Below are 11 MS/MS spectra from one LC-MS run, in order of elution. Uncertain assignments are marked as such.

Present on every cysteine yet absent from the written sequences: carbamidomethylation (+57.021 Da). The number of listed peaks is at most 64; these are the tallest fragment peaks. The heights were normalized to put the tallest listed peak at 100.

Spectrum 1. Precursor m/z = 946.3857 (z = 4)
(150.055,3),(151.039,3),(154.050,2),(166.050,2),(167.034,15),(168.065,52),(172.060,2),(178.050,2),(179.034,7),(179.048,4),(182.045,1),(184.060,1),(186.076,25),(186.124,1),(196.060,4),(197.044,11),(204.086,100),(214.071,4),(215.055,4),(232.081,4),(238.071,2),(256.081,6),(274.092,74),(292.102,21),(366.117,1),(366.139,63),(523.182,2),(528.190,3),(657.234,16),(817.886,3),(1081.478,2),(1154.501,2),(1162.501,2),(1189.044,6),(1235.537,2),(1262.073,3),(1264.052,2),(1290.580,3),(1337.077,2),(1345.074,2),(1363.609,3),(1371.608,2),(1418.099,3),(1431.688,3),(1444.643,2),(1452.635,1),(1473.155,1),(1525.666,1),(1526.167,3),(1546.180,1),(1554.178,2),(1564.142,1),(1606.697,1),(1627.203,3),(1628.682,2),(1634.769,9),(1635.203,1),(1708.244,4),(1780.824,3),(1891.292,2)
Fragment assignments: none
Proposed sequence: unidentified
Measured neutral mass: 3781.514 Da

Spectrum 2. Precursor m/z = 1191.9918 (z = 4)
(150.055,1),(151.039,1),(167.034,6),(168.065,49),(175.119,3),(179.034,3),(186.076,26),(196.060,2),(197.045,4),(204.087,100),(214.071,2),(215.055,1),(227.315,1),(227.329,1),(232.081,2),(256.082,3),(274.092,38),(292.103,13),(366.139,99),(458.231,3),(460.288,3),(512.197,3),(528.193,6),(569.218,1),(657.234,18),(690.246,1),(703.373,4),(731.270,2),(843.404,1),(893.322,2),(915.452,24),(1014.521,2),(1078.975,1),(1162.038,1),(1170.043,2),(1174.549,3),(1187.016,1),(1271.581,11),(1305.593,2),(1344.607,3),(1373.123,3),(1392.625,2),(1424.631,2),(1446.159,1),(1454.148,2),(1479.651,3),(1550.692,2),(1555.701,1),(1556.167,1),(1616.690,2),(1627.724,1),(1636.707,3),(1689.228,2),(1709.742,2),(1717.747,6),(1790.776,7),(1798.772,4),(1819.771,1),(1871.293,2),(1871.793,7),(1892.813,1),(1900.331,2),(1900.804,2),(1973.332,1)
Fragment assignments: y1+ (175.12); y4+ (460.29); y6+ (703.37); y8+ (915.45); y8++ (458.23); y9+ (1014.52); y10+ (1174.55); y11+ (1305.59); y12+ (1392.63); y13+ (1479.65); y14+ (1550.69); b13+ (1424.63); b15+ (1636.71); b8-NH3+ (843.40); HexNAc-2H2O (168.07); HexNAc-H2O (186.08); HexNAc (204.09); NeuAc-H2O (274.09); NeuAc (292.10); HexHexNAc (366.14); HexHexNAcFuc (512.20); Hex2HexNAc (528.19); HexHexNAcNeuAc (657.23); Y0++ (1170.04); Y1++ (1271.58); Y1+Fuc++ (1344.61); Y2++ (1373.12); Y2+Fuc++ (1446.16); Y3++ (1454.15)
Proposed sequence: GLTFQQN[+2424.8671]ASSMCVPDQDTAIR picked at isotope +1
Posterior probability: 90%
Theoretical neutral mass: 4762.9353 Da
Intensity explained: 84%
Measured neutral mass: 4763.938 Da (M+1 peak)

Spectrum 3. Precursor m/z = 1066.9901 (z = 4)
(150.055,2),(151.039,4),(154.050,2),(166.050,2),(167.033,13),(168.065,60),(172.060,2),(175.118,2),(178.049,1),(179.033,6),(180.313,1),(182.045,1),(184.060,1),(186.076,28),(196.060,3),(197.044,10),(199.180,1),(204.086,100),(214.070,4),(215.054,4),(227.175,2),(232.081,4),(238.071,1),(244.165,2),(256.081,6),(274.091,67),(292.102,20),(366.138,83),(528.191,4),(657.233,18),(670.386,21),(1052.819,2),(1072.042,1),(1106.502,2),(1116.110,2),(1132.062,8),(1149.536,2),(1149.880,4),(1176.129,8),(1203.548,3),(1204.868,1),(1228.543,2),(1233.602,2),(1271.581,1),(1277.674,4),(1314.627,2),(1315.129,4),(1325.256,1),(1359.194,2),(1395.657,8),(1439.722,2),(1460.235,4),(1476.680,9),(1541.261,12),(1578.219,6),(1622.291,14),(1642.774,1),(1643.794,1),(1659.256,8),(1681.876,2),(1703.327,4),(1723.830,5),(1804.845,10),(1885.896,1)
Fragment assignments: none
Proposed sequence: no confident match
Measured neutral mass: 4263.931 Da

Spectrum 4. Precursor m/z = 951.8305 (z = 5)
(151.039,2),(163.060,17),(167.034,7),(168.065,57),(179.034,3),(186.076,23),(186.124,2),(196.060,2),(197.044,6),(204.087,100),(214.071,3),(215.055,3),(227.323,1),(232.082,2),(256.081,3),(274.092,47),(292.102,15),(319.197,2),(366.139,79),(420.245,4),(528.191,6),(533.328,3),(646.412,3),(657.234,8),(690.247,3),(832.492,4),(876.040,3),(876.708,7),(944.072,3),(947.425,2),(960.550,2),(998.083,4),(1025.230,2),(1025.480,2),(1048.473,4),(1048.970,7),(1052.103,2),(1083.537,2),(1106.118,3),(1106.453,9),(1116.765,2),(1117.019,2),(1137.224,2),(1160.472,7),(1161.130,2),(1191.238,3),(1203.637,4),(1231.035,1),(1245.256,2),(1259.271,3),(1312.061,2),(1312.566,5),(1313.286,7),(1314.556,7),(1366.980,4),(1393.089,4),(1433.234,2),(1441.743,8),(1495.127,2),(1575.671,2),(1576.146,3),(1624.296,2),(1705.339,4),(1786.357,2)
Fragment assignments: none
Proposed sequence: no confident match
Measured neutral mass: 4754.116 Da

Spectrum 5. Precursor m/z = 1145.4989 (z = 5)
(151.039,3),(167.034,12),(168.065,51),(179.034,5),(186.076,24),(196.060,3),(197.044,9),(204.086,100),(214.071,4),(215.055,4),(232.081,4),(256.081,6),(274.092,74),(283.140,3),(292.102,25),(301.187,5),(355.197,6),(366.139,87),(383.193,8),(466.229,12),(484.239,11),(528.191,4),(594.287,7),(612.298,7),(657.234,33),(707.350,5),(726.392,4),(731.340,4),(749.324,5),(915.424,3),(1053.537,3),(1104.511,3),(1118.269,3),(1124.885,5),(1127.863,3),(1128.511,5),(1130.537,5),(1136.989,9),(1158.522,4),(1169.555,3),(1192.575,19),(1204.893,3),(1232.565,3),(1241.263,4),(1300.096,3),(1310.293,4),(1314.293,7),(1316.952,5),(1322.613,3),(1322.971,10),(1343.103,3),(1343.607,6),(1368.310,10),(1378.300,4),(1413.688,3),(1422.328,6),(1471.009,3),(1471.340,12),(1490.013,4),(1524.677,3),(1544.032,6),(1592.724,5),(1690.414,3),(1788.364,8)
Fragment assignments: none
Proposed sequence: not identified
Measured neutral mass: 5722.458 Da

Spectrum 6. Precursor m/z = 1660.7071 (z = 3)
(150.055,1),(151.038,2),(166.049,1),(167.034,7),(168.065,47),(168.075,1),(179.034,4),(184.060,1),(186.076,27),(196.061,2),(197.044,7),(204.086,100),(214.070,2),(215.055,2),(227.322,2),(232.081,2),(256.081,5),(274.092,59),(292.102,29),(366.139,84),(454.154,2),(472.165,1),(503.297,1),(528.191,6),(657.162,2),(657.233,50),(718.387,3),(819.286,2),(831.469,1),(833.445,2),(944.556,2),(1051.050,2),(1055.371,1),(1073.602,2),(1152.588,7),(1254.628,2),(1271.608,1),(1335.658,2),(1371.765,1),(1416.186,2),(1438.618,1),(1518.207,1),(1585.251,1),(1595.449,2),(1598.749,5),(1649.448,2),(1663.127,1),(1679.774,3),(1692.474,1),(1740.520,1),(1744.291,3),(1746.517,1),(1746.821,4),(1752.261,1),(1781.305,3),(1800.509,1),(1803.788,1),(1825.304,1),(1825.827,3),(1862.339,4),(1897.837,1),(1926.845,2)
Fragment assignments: y4+ (503.30); y6+ (718.39); y7+ (831.47); y8+ (944.56); y9+ (1073.60); y12+ (1371.77); HexNAc-2H2O (168.07); HexNAc-H2O (186.08); HexNAc (204.09); NeuAc-H2O (274.09); NeuAc (292.10); HexHexNAc (366.14); Hex2HexNAc (528.19); HexHexNAcNeuAc (657.23); Y0++ (1051.05); Y1++ (1152.59); Y4++ (1416.19)
Proposed sequence: VLSNNSDANLELINTWVAK plus an N-glycan near 2879 Da; its composition is open
Posterior probability: 90%
Measured neutral mass: 4979.099 Da

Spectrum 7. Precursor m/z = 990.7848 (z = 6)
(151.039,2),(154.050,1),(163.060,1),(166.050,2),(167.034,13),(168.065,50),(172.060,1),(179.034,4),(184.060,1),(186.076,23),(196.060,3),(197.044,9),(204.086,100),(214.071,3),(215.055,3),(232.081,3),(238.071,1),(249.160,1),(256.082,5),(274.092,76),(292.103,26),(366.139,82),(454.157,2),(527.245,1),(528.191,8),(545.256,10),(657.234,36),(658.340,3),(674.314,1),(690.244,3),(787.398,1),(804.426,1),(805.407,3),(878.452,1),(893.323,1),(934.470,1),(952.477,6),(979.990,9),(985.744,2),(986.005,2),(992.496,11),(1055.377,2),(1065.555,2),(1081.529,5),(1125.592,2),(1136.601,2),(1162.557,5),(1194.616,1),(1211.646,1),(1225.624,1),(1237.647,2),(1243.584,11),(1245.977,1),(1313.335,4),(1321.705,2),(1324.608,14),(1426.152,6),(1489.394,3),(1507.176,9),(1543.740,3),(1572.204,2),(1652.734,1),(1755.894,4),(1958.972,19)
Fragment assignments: none
Proposed sequence: none found
Measured neutral mass: 5938.665 Da

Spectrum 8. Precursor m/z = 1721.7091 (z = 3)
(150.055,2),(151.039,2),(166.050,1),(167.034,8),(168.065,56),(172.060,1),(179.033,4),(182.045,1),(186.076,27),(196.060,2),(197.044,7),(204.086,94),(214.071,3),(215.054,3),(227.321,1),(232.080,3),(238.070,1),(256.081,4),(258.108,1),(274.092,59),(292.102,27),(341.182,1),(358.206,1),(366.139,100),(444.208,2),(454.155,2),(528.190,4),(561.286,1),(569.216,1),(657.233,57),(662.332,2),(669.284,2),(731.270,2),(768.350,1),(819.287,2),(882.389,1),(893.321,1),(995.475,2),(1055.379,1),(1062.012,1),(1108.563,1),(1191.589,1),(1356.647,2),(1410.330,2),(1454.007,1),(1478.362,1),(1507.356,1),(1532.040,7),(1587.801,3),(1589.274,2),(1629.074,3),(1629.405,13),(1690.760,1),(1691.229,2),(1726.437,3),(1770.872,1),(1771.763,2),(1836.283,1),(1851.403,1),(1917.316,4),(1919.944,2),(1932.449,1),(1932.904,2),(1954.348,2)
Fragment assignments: none
Proposed sequence: none found
Measured neutral mass: 5162.105 Da

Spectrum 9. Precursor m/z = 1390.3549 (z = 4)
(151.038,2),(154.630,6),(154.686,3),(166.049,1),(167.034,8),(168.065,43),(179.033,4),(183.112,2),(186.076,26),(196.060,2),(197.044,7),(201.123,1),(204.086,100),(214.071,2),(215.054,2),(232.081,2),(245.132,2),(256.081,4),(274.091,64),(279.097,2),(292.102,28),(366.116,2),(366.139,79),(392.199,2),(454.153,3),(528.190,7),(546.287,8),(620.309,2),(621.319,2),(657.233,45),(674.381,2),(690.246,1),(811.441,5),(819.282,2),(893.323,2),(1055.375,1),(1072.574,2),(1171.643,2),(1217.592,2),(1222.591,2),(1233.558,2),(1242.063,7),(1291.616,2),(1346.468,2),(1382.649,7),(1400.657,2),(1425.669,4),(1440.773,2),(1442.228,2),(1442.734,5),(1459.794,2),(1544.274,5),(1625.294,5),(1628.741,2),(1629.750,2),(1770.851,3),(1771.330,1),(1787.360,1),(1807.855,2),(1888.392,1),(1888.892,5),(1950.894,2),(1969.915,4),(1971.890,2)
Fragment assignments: none
Proposed sequence: none found
Measured neutral mass: 5557.390 Da

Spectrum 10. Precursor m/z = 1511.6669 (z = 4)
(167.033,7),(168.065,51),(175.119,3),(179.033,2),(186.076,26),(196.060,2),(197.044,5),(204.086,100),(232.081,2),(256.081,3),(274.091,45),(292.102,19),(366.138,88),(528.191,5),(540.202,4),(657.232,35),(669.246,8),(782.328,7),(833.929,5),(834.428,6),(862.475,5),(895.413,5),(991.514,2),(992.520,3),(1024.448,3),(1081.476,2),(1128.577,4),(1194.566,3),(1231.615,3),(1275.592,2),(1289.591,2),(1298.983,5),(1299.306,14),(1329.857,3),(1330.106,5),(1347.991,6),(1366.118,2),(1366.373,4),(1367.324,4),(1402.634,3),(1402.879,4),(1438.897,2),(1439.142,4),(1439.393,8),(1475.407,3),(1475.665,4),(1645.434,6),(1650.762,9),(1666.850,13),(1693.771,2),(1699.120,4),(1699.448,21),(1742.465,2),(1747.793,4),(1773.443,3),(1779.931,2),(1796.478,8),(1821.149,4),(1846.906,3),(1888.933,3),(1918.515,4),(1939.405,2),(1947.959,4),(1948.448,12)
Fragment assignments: none
Proposed sequence: unknown
Measured neutral mass: 6042.638 Da

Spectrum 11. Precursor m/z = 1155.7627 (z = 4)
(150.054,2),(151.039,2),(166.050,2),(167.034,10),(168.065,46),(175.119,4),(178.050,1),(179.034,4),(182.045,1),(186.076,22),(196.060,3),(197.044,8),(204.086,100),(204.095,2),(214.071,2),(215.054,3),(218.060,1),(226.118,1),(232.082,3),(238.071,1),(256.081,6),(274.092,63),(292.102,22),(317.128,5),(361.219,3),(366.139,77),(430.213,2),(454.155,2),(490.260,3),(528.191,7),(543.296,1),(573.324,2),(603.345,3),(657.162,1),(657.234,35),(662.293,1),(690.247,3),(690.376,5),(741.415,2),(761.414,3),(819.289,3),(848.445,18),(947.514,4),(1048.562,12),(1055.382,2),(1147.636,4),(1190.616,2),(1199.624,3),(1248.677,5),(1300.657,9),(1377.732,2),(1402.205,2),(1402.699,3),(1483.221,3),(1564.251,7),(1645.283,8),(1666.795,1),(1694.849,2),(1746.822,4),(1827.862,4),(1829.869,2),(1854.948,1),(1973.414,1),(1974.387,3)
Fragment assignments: y1+ (175.12); y3+ (361.22); y4+ (490.26); y5+ (603.35); y6+ (690.38); y7+ (761.41); y8+ (848.45); y9+ (947.51); y10+ (1048.56); y11+ (1147.64); y12+ (1248.68); y13+ (1377.73); y17+ (1854.95); b2+ (218.06); b3+ (317.13); b4+ (430.21); b5+ (543.30); HexNAc-2H2O (168.07); HexNAc-H2O (186.08); HexNAc (204.09); HexHexNAc (366.14); Hex2HexNAc (528.19); Y1++ (1300.66); Y2++ (1402.21); Y3++ (1483.22); Y4++ (1564.25); Y5++ (1645.28); Y2++ M+1 (1402.70)
Proposed sequence: GCVLLSYLNETVTVSASLESVR carrying about 2223 Da of N-glycan of unsettled composition
Posterior probability: 90%
Measured neutral mass: 4619.022 Da

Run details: Proteins were subjected to digestion with trypsin. For these spectra the fragmentation method was HCD.